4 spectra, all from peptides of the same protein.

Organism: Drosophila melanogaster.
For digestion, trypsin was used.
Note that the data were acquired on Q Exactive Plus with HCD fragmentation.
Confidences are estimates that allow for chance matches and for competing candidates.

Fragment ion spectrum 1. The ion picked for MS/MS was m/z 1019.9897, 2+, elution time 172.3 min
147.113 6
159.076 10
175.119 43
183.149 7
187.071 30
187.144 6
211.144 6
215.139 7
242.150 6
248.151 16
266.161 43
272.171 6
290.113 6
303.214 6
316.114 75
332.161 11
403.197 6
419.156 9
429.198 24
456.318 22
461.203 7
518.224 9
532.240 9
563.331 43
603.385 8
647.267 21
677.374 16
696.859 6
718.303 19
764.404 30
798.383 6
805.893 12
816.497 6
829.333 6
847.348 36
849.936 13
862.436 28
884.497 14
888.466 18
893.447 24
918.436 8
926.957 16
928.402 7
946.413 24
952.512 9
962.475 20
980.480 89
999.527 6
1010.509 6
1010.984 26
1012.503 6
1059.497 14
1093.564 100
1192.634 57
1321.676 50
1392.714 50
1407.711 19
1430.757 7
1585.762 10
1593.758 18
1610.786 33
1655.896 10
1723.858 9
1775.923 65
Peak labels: 175.119 y(1) +R; 303.214 y(2) +K; 563.331 y(4) +PY; 677.374 y(5) +N; 764.404 y(6) +S; 893.447 y(7) +E; 980.480 y(8) +S; 1093.564 y(9) +L; 1192.634 y(10) +V; 1321.676 y(11) +E; 1392.714 y(12) +A; 696.859 y(12)++; 1610.786 y(13) +W[Dioxidation]; 805.893 y(13)++; 1723.858 y(14) +L; 862.436 y(14)++; 926.957 y(15)++ +E; 962.475 y(16)++ +A; 187.071 b(2) +DA; 316.114 b(3) +E; 429.198 b(4) +L; 647.267 b(5) +W[Dioxidation]; 718.303 b(6) +A; 847.348 b(7) +E; 946.413 b(8) +V; 1059.497 b(9) +L; 1593.758 y(13)-NH3; 918.436 y(15)-NH3++; 829.333 b(7)-H2O; 928.402 b(8)-H2O; 159.076 a(2); 1010.984 p-H2O++; 290.113 internal W[Dioxidation]A; 332.161 internal LW[Dioxidation]; 403.197 internal LW[Dioxidation]A; 419.156 internal W[Dioxidation]AE; 461.203 internal ELW[Dioxidation]; 518.224 internal W[Dioxidation]AEV; 532.240 internal AELW[Dioxidation]
Match: DAELW[Dioxidation]AEVLSESNPYKR
Posterior probability: 0.90

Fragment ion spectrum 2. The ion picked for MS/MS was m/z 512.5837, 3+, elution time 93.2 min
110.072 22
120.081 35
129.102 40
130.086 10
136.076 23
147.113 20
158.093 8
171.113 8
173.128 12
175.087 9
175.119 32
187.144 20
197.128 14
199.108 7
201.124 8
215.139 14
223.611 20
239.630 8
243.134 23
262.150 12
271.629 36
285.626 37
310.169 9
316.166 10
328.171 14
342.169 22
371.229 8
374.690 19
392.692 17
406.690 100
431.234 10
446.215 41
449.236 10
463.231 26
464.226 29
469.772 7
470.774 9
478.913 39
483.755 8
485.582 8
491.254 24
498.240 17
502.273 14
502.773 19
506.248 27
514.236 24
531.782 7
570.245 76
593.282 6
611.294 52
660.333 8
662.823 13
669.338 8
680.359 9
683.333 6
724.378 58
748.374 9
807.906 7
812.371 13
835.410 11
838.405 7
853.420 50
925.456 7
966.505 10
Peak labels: 175.119 y(1) +R; 262.150 y(2) +S; 464.226 y(3) +W[Oxidation]; 611.294 y(4) +F; 724.378 y(5) +L; 853.420 y(6) +E; 966.505 y(7) +L; 483.755 y(7)++; 570.245 b(4); 285.626 b(4)++; 683.333 b(5) +L; 342.169 b(5)++; 812.371 b(6) +E; 406.690 b(6)++; 925.456 b(7) +L; 463.231 b(7)++; 158.093 y(1)-NH3; 446.215 y(3)-H2O; 223.611 y(3)-H2O++; 593.282 y(4)-H2O; 835.410 y(6)-H2O; 506.248 b(4)-CH4SO; 748.374 b(6)-CH4SO; 491.254 p-CH4SO+++; 215.139 internal LE-CO; 243.134 internal LE; 110.072 imm H; 120.081 imm F
Match: M[Oxidation]REHLELFW[Oxidation]SR
Posterior probability: 0.85

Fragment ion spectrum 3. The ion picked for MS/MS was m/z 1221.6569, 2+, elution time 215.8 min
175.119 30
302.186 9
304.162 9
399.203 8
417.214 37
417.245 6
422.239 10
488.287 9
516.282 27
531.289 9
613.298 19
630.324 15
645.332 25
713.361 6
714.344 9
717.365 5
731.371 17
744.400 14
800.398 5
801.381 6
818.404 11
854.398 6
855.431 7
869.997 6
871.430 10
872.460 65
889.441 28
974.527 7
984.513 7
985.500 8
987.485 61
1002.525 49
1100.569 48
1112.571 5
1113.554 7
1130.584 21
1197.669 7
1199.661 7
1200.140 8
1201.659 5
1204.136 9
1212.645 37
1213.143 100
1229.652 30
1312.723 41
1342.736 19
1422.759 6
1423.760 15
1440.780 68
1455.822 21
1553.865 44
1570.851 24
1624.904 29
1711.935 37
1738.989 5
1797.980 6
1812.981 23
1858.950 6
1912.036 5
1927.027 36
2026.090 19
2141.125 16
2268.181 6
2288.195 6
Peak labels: 175.119 y(1) +R; 304.162 y(2) +E; 417.245 y(3) +L; 531.289 y(4) +N; 645.332 y(5) +N; 744.400 y(6) +V; 872.460 y(7) +Q; 987.485 y(8) +D; 1100.569 y(9) +I; 1312.723 y(11) +VL; 1440.780 y(12) +Q; 1553.865 y(13) +I; 1624.904 y(14) +A; 1711.935 y(15) +S; 1812.981 y(16) +T; 1927.027 y(17) +N; 2141.125 y(19) +DV; 2288.195 y(20) +F; 302.186 b(2) +[Delta:H(2)C(2)]-KF; 417.214 b(3) +D; 516.282 b(4) +V; 630.324 b(5) +N; 731.371 b(6) +T; 818.404 b(7) +S; 889.441 b(8) +A; 1002.525 b(9) +I; 1130.584 b(10) +Q; 1229.652 b(11) +V; 1342.736 b(12) +L; 1455.822 b(13) +I; 1570.851 b(14) +D; 1797.980 b(16) +QV; 2268.181 b(20); 855.431 y(7)-NH3; 1422.759 y(12)-H2O; 1423.760 y(12)-NH3; 399.203 b(3)-H2O; 613.298 b(5)-NH3; 713.361 b(6)-H2O; 714.344 b(6)-NH3; 800.398 b(7)-H2O; 801.381 b(7)-NH3; 871.430 b(8)-H2O; 984.513 b(9)-H2O; 985.500 b(9)-NH3; 1112.571 b(10)-H2O; 1113.554 b(10)-NH3; 488.287 a(4); 974.527 a(9); 1201.659 a(11); 1212.645 p-H2O++; 1213.143 p-NH3++
Match: [Delta:H(2)C(2)]-KFDVNTSAIQVLIDQVNNLER
Posterior probability: 0.90

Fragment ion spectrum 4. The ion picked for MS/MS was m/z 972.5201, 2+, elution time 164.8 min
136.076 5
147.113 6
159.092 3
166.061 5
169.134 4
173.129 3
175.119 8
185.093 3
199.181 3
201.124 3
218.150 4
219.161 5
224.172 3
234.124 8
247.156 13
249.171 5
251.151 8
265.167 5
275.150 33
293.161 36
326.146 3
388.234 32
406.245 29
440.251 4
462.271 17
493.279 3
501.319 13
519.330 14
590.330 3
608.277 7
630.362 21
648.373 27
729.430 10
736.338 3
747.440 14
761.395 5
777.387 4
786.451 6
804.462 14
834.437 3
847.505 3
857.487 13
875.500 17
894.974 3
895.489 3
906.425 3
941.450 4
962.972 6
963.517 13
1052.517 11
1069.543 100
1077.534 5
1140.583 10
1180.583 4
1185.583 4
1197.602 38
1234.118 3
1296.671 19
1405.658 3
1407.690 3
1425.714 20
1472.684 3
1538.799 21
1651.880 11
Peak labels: 147.113 y(1) +K; 218.150 y(2) +A; 462.271 y(4) +PF; 590.330 y(5) +Q; 761.395 y(7) +GN; 1069.543 y(10) +PPN; 1140.583 y(11) +A; 1197.602 y(12) +G; 1296.671 y(13) +V; 1425.714 y(14) +E; 1538.799 y(15) +I; 1651.880 y(16) +I; 894.974 y(17)++ +H; 293.161 b(2) +[Acetyl]-LH; 406.245 b(3) +I; 519.330 b(4) +I; 648.373 b(5) +E; 747.440 b(6) +V; 804.462 b(7) +G; 875.500 b(8) +A; 201.124 y(2)-NH3; 1052.517 y(10)-NH3; 1180.583 y(12)-NH3; 1407.690 y(14)-H2O; 275.150 b(2)-H2O; 388.234 b(3)-H2O; 501.319 b(4)-H2O; 630.362 b(5)-H2O; 729.430 b(6)-H2O; 786.451 b(7)-H2O; 857.487 b(8)-H2O; 265.167 a(2); 847.505 a(8); 963.517 p-H2O++; 251.151 internal HI; 493.279 internal HIIE; 608.277 internal PPNGNQ
Match: [Acetyl]-LHIIEVGAPPNGNQPFAK
Posterior probability: 0.85

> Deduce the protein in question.
Clathrin heavy chain (Chc, P29742).